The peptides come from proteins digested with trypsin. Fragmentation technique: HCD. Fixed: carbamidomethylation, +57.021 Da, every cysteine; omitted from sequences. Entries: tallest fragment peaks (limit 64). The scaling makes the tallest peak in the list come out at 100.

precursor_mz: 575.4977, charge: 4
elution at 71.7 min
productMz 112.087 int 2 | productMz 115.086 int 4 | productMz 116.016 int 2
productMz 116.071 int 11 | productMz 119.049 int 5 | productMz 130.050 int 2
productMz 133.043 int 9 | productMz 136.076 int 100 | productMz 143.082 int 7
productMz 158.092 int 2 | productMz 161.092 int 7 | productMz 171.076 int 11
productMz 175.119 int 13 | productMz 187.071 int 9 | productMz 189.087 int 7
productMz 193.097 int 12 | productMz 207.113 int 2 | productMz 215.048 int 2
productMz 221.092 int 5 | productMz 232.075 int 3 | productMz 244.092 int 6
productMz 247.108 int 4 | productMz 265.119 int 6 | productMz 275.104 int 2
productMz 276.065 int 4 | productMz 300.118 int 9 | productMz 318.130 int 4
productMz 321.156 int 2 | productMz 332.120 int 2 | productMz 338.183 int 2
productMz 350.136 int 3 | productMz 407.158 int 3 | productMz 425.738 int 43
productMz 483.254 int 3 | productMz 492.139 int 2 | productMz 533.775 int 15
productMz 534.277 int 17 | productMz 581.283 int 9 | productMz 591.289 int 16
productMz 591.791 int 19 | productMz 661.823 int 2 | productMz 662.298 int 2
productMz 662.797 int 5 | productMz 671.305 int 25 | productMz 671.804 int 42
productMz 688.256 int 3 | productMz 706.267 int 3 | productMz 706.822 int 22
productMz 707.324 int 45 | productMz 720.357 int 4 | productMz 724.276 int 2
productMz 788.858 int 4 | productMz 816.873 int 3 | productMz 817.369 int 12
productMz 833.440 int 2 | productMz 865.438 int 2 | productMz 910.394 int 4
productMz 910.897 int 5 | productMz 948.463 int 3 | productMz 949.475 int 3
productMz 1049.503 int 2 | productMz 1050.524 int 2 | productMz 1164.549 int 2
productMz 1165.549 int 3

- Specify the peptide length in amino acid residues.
  Number of residues: 19.

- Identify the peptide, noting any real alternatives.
  STEYGEGYACDTDLRGWYR
Estimated confidence: 0.99
Competing matches: none

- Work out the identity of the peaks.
  * 112.087 = imm R-NH3
* 133.043 = imm C(cam)
* 136.076 = imm Y
* 158.092 = y1-NH3
* 161.092 = a2
* 171.076 = b2-H2O
* 175.119 = y1
* 187.071 = int GE
* 189.087 = b2
* 193.097 = int YG-CO
* 221.092 = int YG
* 232.075 = int AC
* 244.092 = int GEG
* 276.065 = int CD
* 300.118 = b3-H2O
* 318.130 = b3
* 321.156 = y2-NH3
* 338.183 = y2
* 350.136 = int EYG
* 407.158 = int YGEG
* 425.738 = y6++
* 483.254 = y7++
* 492.139 = int CDTD
* 533.775 = y8++
* 534.277 = y8++ 13C
* 581.283 = y4
* 591.289 = y9++
* 591.791 = y9++ 13C
* 662.298 = y10-H2O++
* 662.797 = y10-NH3++
* 671.305 = y10++
* 706.267 = b7-H2O
* 706.822 = y11++
* 720.357 = y5-NH3
* 724.276 = b7
* 816.873 = y13++
* 833.440 = y6-NH3
* 948.463 = y7-NH3
* 949.475 = y7-NH3 13C
* 1164.549 = y9-NH3

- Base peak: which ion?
  m/z 136.076 is due to imm Y, that is, the immonium ion of tyrosine.